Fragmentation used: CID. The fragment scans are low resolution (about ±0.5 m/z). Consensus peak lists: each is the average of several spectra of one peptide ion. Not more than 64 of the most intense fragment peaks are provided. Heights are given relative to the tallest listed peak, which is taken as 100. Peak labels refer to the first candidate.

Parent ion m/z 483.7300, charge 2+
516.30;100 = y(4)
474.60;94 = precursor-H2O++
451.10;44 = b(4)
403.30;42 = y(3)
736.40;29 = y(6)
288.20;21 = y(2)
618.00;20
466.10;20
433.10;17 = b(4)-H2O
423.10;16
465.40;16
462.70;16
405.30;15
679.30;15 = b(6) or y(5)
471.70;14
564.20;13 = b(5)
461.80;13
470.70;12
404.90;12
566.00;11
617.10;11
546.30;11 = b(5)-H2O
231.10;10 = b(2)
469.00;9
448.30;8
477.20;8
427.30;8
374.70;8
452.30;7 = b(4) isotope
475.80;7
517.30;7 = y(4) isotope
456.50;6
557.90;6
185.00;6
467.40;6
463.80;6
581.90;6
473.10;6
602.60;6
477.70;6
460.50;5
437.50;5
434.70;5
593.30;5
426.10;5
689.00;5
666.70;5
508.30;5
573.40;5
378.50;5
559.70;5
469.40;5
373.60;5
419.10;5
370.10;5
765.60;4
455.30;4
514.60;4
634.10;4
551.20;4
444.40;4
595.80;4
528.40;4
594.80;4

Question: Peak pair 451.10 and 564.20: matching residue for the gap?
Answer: Observed difference: 113.10. Matching residue: leucine or isoleucine (L/I). Residue mass: 113.08.

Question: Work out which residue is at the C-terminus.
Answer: Arginine, written R.

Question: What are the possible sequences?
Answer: DDGYIDLR
Match probability: 0.99

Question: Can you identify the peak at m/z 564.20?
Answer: The m/z 564.20 peak is b(5), meaning the first 5 residues (DDGYI), charge 1+.